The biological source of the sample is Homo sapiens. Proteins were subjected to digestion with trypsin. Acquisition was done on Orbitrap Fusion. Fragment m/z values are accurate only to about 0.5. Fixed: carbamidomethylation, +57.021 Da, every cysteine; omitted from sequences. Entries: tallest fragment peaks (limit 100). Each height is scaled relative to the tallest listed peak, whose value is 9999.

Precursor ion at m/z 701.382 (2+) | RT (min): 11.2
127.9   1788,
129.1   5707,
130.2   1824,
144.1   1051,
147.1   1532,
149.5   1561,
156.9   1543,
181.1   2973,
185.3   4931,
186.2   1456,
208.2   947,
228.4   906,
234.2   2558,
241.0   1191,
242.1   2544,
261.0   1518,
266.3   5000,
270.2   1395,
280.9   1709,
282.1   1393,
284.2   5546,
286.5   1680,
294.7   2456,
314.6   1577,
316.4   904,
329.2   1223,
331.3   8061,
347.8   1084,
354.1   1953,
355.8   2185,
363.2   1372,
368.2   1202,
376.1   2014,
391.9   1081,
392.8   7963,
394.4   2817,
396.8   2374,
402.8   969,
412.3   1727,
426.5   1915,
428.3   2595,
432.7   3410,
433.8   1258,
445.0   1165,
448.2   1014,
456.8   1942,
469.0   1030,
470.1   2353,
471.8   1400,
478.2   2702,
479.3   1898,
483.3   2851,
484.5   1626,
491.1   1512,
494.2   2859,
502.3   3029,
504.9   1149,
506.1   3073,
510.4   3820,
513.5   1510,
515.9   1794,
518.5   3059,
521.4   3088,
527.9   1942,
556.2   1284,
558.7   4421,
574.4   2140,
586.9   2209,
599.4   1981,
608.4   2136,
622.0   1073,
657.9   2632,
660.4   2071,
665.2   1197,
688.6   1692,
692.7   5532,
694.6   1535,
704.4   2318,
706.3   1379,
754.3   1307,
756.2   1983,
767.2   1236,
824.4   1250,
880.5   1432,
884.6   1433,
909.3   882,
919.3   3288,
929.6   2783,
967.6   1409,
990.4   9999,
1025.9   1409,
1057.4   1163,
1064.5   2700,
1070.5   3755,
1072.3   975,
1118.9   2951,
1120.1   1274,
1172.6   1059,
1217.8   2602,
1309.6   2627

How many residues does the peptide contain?
Its length is 14 residues.

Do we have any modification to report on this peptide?
No, none.

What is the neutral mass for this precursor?
(m/z − 1.00728) × 2 = 1400.749 Da.

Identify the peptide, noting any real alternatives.
SPVKAGVETTTPSK (confidence 0.99)

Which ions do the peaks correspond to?
y1-H2O+ 129.1; y1+ 147.1; b2+ 185.3; y2+ 234.2; b3-H2O+ 266.3; b3+ 284.2; y3+ 331.3; b4-H2O+ 394.4; b4+ 412.3; b5+ 483.3; y13++ 657.9; p-H2O++ 692.7; y9+ 919.3; y10+ 990.4; y12+ 1217.8

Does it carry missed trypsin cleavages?
1, on the C-terminal side of K4.

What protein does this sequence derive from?
Immunoglobulin lambda constant 2 (IGLC2, P0DOY2), residues 47 to 60; number of other genes with the same peptide: 1.